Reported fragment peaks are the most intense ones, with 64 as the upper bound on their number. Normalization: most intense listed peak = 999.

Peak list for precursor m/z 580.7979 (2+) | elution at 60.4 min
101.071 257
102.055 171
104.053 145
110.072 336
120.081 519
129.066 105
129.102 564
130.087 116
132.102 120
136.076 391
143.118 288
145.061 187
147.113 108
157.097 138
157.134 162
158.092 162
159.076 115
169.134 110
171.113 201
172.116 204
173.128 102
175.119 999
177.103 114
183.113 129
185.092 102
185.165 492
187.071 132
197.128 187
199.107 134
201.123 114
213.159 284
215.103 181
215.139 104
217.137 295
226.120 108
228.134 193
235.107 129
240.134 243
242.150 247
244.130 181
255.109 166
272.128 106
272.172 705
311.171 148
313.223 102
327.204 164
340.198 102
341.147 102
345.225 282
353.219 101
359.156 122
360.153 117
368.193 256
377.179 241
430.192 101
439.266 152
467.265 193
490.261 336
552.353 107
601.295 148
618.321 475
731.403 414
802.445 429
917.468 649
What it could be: {"SGVDALQISDR": "99%"}
Chemical formula: C47H81N15O19 | Error: -1.8 ppm | Share of listed intensity explained: 34% | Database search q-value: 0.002 | From protein: ABC transporter F family member 1 (ABCF1, Q9FJH6) | Residues: 44-54 | Protein's organism: Arabidopsis thaliana | Measured neutral mass: 1159.581 Da
Peak labels:
m/z 175.119: y1
m/z 377.179: y3
m/z 490.261: y4
m/z 618.321: y5
m/z 731.403: y6
m/z 802.445: y7
m/z 917.468: y8
m/z 145.061: b2
m/z 244.130: b3
m/z 359.156: b4
m/z 430.192: b5
m/z 158.092: y1-NH3
m/z 360.153: y3-NH3
m/z 601.295: y5-NH3
m/z 226.120: b3-H2O
m/z 341.147: b4-H2O
m/z 101.071: imm. Q

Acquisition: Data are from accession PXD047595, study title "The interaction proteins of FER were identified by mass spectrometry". Species sampled: Arabidopsis thaliana. Enzyme used for proteolysis: trypsin. MS instrument: Q Exactive Plus | fragmentation: HCD.